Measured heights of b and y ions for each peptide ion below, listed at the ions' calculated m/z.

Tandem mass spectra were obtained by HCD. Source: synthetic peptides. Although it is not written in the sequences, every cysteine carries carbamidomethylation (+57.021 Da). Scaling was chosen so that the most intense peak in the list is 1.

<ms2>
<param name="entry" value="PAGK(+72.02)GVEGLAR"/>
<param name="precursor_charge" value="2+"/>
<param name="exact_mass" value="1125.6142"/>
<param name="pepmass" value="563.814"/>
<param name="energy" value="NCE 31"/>
<mzs>169.097 175.119 226.119 246.156 356.187 416.262 426.235 451.259 483.256 545.304 701.394 711.367 901.510 958.532 1029.569</mzs>
<intensities>0.61 1.00 0.25 0.21 0.09 0.29 0.31 0.03 0.09 0.25 0.90 0.07 0.01 0.85 0.78</intensities>
<ion>"b2" "y1" "b3" "y2" "b7++" "y4" "b4" "y8++" "b5" "y5" "y7" "b7" "y8" "y9" "y10"</ion>
</ms2>

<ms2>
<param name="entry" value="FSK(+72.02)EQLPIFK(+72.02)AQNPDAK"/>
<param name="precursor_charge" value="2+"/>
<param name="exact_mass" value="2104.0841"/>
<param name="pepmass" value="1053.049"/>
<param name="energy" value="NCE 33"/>
<mzs>147.113 218.150 333.177 430.230 435.224 472.246 544.273 564.266 650.848 672.331 692.325 743.368 805.409 902.462 943.484 944.478 1090.553 1203.637 1300.690 1413.774 1541.832 1670.875</mzs>
<intensities>0.03 0.15 0.03 0.33 0.15 0.02 0.21 0.14 0.03 0.11 0.06 0.30 0.09 0.02 0.14 0.07 0.17 0.03 1.00 0.13 0.04 0.02</intensities>
<ion>"y1" "y2" "y3" "y4" "b3" "y8++" "y5" "b4" "y11++" "y6" "b5" "y7" "b6" "b7" "y8" "b15++" "y9" "y10" "y11" "y12" "y13" "y14"</ion>
</ms2>

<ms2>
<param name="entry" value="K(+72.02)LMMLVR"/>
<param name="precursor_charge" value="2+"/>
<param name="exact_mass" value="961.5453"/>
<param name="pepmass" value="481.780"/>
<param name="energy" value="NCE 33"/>
<mzs>175.119 274.187 314.207 381.722 445.248 518.312 689.372 762.436</mzs>
<intensities>0.14 0.04 0.03 0.28 0.12 0.36 0.01 1.00</intensities>
<ion>"y1" "y2" "b2" "y6++" "b3" "y4" "b5" "y6"</ion>
</ms2>

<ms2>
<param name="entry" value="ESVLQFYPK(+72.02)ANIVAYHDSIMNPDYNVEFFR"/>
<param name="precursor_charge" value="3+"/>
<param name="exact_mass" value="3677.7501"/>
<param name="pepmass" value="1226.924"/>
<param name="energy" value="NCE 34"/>
<mzs>175.119 217.082 316.150 429.234 469.256 557.293 811.410 974.473 1089.500 1186.553 1258.089 1300.596 1406.674 1431.636 1488.205 1544.720 1631.752 1746.779</mzs>
<intensities>0.44 0.27 0.64 0.21 0.20 0.09 0.18 0.66 0.16 1.00 0.16 0.30 0.50 0.34 0.27 0.14 0.23 0.27</intensities>
<ion>"y1" "b2" "b3" "b4" "y3" "b5" "y6" "y7" "y8" "y9" "y21++" "y10" "y23++" "y11" "y24++" "y12" "y13" "y14"</ion>
</ms2>

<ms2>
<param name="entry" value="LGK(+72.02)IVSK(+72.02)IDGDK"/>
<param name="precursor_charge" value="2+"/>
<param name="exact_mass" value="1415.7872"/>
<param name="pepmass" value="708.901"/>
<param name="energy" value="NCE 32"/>
<mzs>147.113 171.113 262.140 319.161 371.229 434.188 467.248 484.313 523.790 547.272 583.381 623.848 652.359 670.413 747.388 834.420 870.529 933.489 1046.573 1098.641 1246.689 1270.689 1303.710</mzs>
<intensities>0.08 0.04 0.03 0.15 1.00 0.21 0.01 0.12 0.01 0.12 0.02 0.01 0.01 0.01 0.10 0.47 0.01 0.74 0.39 0.01 0.02 0.01 0.05</intensities>
<ion>"y1" "b2" "y2" "y3" "b3" "y4" "y8++" "b4" "y9++" "y5" "b5" "y10++" "y11++" "b6" "y6" "y7" "b7" "y8" "y9" "b9" "y10" "b11" "y11"</ion>
</ms2>

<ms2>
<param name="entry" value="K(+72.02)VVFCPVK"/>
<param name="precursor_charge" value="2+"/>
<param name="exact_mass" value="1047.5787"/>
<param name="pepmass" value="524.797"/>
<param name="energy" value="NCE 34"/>
<mzs>147.113 246.181 300.192 343.234 399.260 546.329 848.470</mzs>
<intensities>0.33 0.12 0.50 1.00 0.18 0.04 0.03</intensities>
<ion>"y1" "y2" "b2" "y3" "b3" "b4" "y7"</ion>
</ms2>

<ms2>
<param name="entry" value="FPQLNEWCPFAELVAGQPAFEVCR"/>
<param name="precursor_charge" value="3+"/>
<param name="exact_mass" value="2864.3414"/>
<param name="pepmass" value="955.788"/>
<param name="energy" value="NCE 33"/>
<mzs>175.119 245.128 335.150 434.218 439.713 486.271 563.261 600.314 710.329 729.357 781.366 878.419 915.436 1006.477 1063.499 1075.467 1134.536 1233.604 1319.588 1346.688 1390.625 1475.731 1519.667 1632.752</mzs>
<intensities>0.13 0.14 0.08 0.10 0.06 0.03 0.07 0.05 0.13 0.09 0.06 1.00 0.16 0.11 0.72 0.59 0.59 0.21 0.07 0.04 0.07 0.03 0.15 0.04</intensities>
<ion>"y1" "b2" "y2" "y3" "y7++" "b4" "y4" "b5" "y5" "b6" "y6" "y7" "b7" "y8" "y9" "b8" "y10" "y11" "b10" "y12" "b11" "y13" "b12" "b13"</ion>
</ms2>

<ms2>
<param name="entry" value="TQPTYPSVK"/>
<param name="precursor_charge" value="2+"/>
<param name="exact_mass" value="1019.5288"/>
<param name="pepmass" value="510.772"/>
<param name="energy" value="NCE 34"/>
<mzs>147.113 230.114 246.181 327.166 333.213 396.219 430.266 593.329 694.377 791.430</mzs>
<intensities>0.16 0.44 0.05 0.01 0.03 0.23 0.70 0.18 0.16 1.00</intensities>
<ion>"y1" "b2" "y2" "b3" "y3" "y7++" "y4" "y5" "y6" "y7"</ion>
</ms2>